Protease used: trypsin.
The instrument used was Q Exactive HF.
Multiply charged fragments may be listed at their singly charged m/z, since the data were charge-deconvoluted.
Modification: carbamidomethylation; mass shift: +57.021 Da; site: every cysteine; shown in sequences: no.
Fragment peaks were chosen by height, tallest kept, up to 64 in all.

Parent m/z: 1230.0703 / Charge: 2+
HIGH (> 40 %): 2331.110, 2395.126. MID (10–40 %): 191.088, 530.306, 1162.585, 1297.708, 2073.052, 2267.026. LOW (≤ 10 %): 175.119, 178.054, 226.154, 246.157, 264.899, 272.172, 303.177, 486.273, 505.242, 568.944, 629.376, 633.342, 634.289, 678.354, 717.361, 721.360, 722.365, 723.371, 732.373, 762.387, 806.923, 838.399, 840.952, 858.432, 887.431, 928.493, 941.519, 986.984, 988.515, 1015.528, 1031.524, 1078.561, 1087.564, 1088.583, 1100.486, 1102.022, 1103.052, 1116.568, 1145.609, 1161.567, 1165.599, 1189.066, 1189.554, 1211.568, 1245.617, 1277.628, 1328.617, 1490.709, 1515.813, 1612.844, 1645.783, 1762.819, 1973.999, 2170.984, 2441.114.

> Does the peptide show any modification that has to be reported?
Yes, modified as follows: oxidation on M8 and oxidation on M10.

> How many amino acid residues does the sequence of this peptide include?
Residues: 22.

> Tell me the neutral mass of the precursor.
Using (m/z − 1.00728) × 2, the mass is 2458.126 Da.

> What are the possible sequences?
KPPYFEGM[Oxidation]TM[Oxidation]ETSPVSDVQGAR
Assignment confidence: near certain, 99%

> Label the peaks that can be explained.
2267.026 (b21-H2O), 530.306 (y5), 175.119 (y1), 928.493 (y9), 762.387 (b6), 1116.568 (y11), 303.177 (y3), 1245.617 (y12), 633.342 (b5), 486.273 (b4), 1015.528 (y10), 732.373 (y7), 226.154 (b2), 246.157 (y2)

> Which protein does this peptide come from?
Aconitate hydratase (acnA, A0ABY3YWV9), residues 655 to 676.

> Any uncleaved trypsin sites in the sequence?
No site was missed.

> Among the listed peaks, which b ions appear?
b2, b4, b5 and b6.